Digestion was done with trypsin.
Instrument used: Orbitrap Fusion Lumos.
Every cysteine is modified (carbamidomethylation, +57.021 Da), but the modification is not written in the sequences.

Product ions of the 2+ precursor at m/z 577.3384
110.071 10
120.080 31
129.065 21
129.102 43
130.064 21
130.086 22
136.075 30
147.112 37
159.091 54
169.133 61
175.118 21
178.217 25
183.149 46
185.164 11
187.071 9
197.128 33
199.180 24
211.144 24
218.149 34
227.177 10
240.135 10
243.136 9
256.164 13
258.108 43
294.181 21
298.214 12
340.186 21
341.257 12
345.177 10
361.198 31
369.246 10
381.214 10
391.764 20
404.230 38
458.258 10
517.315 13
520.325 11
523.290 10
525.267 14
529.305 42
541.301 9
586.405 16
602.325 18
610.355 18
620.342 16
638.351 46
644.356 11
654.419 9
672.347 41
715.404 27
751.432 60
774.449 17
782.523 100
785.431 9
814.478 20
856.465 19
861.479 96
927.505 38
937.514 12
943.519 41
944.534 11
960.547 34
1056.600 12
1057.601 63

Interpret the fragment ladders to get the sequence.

The precursor appears at m/z 577.3384 with charge 2+; its neutral mass is 1152.662 Da.

y ladder, starting at 19.018 for water plus a proton, read from the C-terminus:
y1 175.118: +156.100 = R
y2 361.198: +186.080 = W
y 672.347: +311.149 = an open gap
y 785.431: +113.084 = L/I
y 856.465: +71.034 = A
y 927.505: +71.040 = A
Delta mass, final y ion to intact peptide (MH+): 226.16 = perhaps L/I + L/I

Stepping through the b ions from the N-terminus, beginning from a proton (1.007):
b2 227.177: +226.170 = perhaps L/I + L/I
b3 298.214: +71.037 = A
b4 369.246: +71.032 = A

Putting the steps together: <226.170>AAL<311.149>WR. This is not a full sequence. Mass does not tell L from I, so L stands for either.

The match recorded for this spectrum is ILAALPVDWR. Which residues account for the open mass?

- IL: calculated 226.168, observed 226.170
- PVD: calculated 311.148, observed 311.149
Calculated mass 1152.666 Da; observed 1152.662 Da.

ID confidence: very high
Annotated peaks: 159.091 -> imm. W | 672.347 -> y5+ | 927.505 -> y8+ | 361.198 -> y2+ | 199.180 -> a2+ | 175.118 -> y1+ | 856.465 -> y7+ | 298.214 -> b3+ | 341.257 -> a4+ | 227.177 -> b2+ | 369.246 -> b4+ | 785.431 -> y6+